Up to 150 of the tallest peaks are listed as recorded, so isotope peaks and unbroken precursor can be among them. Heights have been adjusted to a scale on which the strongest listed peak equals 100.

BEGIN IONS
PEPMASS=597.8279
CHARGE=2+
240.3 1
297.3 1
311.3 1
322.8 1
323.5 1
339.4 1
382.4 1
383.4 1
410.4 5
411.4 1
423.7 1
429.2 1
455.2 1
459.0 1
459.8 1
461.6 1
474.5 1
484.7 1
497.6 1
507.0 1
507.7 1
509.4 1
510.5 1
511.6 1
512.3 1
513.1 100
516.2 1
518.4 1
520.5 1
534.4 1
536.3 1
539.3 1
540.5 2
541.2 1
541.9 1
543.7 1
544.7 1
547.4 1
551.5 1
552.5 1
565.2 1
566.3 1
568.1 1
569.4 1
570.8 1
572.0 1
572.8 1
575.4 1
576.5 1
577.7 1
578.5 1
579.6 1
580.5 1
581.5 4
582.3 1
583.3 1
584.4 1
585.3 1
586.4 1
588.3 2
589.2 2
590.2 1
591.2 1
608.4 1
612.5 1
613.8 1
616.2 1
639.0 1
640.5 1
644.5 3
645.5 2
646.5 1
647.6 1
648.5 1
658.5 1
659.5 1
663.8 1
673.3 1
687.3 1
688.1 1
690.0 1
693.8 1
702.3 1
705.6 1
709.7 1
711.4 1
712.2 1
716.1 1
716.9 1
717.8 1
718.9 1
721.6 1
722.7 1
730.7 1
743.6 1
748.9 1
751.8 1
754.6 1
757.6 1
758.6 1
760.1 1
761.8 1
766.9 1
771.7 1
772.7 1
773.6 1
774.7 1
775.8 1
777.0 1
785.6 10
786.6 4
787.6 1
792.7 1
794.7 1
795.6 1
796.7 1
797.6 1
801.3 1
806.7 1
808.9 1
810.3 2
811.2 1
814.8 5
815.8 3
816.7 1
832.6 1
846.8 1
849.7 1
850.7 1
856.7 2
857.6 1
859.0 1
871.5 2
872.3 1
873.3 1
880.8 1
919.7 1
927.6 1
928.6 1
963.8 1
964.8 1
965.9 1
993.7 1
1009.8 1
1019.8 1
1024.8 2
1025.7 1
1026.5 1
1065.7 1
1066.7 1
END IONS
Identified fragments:
mz,ion
410.4,b5+
411.4,b5+ iso1
513.1,y10++
785.6,y7+
786.6,y7+ iso1
1024.8,y10+
1025.7,y10+ iso1
Proposed peptide: GIPAAPVDELGR
Conf.: 90%
Monoisotopic mass: 1193.6404 Da
Backbone bonds with an ion: 2 of 11
Precursor neutral mass: 1193.641 Da
Order not fixed by the main ion series: G1-I2, P3-A5, P6-R12

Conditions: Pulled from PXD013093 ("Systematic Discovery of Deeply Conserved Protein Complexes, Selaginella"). Sample origin: Selaginella moellendorffii. Protein digestion was performed with trypsin. MS used: Orbitrap Fusion Lumos. Fragment tolerance: 0.5 m/z.